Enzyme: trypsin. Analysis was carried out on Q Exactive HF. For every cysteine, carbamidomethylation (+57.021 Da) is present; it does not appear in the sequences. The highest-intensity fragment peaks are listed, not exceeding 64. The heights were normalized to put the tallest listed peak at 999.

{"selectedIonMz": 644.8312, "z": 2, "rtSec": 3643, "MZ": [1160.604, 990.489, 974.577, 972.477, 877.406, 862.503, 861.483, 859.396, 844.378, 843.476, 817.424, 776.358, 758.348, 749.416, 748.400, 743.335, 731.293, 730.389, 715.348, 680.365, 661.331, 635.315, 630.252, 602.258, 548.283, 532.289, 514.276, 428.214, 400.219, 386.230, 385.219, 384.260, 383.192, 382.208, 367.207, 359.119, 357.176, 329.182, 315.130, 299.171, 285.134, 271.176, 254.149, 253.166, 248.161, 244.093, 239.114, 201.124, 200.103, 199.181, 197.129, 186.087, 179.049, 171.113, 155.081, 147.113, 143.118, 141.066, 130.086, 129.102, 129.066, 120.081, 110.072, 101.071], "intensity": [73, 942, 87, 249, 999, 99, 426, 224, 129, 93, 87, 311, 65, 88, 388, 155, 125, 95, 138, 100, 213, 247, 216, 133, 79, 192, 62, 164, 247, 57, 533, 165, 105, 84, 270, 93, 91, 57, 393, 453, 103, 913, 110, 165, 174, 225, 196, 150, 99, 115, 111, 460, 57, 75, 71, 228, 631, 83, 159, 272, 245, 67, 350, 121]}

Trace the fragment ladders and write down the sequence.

The neutral mass of the precursor (m/z 644.8312, 2+) is 1287.648 Da.

y ladder (C-terminus first), start = water + proton (19.018):
y1 147.113: +128.095 = K
y2 248.161: +101.048 = T
y3 385.219: +137.058 = H
y4 532.289: +147.070 = F
y5 661.331: +129.042 = E
y6 776.358: +115.027 = D
y7 877.406: +101.048 = T
y8 990.489: +113.083 = L/I
y10 1160.604: +170.115 = a gap that may be A + V, or G + L/I (this step gives no order)
Final y -> MH+: 128.05 = a gap that may be Q, or A + G (this step gives no order)

b series | from N-terminus | start H+ (1.007):
b? 129.066: +128.059 = a gap that may be Q, or A + G (this step gives no order)
b? 186.087: +57.021 = G
b? 299.171: +113.084 = L/I

That gives <128.059>GLLTDEFHTK; these steps do not settle the rest. Each L may be isoleucine.

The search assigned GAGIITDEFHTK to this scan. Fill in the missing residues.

- GA: calculated 128.059, observed 128.059
Peptide mass: 1287.646 Da (calculated).

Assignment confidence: 0.99
Peak identities: a2 at 101.071 | imm(H) at 110.072 | imm(F) at 120.081 | b2 at 129.066 | y1-H2O at 129.102 | y1-NH3 at 130.086 | int(GI-CO) at 143.118 | y1 at 147.113 | int(GI) at 171.113 | b3 at 186.087 | int(HT) at 239.114 | y2 at 248.161 | a4 at 271.176 | int(FH) at 285.134 | b4 at 299.171 | y3-H2O at 367.207 | y3 at 385.219 | y4-H2O at 514.276 | y4 at 532.289 | y5 at 661.331 | y6-H2O at 758.348 | y6 at 776.358 | y7-H2O at 859.396 | y7 at 877.406 | y8-H2O at 972.477 | y8 at 990.489 | y10 at 1160.604
Probably co-isolated: AGADIIISYHTK [z=2] - b3 at 200.103 | b4 at 315.130 | b5 at 428.214 | y4 at 548.283 | y5 at 635.315 | y6 at 748.400 | y7 at 861.483